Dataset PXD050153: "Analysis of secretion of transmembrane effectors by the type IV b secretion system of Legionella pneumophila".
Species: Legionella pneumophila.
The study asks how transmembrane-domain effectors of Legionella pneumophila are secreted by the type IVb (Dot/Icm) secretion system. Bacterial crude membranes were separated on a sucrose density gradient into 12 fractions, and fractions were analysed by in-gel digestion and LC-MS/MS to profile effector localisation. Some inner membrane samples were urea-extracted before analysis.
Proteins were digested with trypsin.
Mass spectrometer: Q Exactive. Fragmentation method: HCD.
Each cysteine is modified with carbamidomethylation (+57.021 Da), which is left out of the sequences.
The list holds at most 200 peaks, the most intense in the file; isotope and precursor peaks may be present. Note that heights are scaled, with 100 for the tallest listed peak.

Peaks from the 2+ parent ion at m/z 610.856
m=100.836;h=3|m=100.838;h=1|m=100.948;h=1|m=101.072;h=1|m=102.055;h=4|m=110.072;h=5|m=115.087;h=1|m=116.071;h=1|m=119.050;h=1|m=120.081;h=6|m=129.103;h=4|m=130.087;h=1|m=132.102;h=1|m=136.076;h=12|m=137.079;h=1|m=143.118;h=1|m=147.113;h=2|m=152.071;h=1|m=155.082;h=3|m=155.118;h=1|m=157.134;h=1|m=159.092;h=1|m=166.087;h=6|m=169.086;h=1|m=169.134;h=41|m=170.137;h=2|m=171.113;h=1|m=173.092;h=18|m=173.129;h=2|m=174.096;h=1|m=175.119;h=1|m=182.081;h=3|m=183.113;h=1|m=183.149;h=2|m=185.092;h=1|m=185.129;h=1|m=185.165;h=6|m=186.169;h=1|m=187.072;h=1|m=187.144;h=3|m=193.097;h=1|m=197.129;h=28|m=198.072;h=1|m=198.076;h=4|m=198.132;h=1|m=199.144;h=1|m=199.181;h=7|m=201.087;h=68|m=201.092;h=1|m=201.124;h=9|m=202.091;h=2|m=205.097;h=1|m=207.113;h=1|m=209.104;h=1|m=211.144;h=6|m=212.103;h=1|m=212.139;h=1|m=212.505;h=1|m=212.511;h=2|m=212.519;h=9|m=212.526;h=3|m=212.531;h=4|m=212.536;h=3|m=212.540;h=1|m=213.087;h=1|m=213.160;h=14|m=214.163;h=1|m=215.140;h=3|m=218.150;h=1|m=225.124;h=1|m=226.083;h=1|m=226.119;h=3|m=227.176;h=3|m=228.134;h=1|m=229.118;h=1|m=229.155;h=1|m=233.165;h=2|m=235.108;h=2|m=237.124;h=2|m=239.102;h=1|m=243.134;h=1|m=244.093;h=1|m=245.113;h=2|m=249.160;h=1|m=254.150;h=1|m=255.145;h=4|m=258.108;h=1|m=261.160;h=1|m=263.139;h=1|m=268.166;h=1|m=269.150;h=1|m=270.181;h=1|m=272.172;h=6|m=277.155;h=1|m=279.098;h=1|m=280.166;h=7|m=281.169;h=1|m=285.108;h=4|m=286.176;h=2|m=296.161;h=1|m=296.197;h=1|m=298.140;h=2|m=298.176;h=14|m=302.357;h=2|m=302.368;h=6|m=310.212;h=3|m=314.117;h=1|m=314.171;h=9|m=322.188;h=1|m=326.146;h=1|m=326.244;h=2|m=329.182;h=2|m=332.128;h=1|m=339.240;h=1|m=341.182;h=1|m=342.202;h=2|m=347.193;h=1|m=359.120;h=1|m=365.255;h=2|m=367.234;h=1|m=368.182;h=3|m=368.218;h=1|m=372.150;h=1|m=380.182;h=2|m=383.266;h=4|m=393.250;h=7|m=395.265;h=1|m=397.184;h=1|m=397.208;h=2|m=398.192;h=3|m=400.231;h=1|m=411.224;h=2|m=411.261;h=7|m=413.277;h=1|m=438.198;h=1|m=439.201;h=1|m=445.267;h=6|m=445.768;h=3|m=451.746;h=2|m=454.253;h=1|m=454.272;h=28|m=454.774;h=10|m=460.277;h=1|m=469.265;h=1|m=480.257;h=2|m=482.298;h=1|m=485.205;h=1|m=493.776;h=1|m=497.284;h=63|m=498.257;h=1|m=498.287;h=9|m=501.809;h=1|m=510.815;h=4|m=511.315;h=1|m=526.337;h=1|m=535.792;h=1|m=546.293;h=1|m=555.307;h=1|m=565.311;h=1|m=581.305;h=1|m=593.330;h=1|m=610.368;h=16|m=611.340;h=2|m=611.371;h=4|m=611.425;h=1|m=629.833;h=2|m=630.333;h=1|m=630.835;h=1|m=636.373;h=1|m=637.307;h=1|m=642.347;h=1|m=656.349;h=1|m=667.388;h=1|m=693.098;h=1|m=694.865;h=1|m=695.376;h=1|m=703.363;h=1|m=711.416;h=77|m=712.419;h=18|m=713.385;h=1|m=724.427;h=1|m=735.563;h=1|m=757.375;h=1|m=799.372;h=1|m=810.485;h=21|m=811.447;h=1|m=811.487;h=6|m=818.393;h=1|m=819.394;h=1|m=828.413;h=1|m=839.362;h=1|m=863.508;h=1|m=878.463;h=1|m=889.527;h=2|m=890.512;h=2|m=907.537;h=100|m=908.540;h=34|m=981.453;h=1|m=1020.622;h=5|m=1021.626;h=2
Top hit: AELPVTLPQPR (0.99)
Modified residues: none | Monoisotopic mass: 1219.6925 Da | Neutral mass: 1219.697 Da | Residues whose order the peaks leave open: A1-E2, T6-L7
Assignments: y1 175.119; y2 272.172; y3 400.231; y4 497.284; y6 711.416; y7 810.485; y8 907.537; y8^2 454.272; y9 1020.622; y9^2 510.815; b2 201.087; b3 314.171; b4 411.224; b7 724.427; y2-NH3 255.145; y4-NH3 480.257; y8-H2O 889.527; y8-NH3 890.512; y8-H2O^2 445.267; y9-H2O^2 501.809; b3-H2O 296.161; b6-H2O 593.330; a2 173.092; a3 286.176; PV-CO internal 169.134; VT-CO internal 173.129; VT-H2O internal 183.113; LP-CO internal 183.149; TL-CO internal 187.144; PV internal 197.129; VT internal 201.124; LP internal 211.144; TL internal 215.140; EL-H2O internal 225.124; PQ internal 226.119; EL internal 243.134; PVT-H2O internal 280.166; PVT internal 298.176; LPV internal 310.212; LPVT internal 411.261; PVTLPQ internal 636.373; Imm-Q 101.072; Imm-E 102.055; PV-CO internal iso1 170.137; a2 iso1 174.096; PV internal iso1 198.132; b2 iso1 202.091; PVT-H2O internal iso1 281.169; y8-H2O^2 iso1 445.768; y8^2 iso1 454.774; y4 iso1 498.287; y9^2 iso1 511.315; y6 iso1 712.419; y7 iso1 811.487; y8 iso1 908.540; y9 iso1 1021.626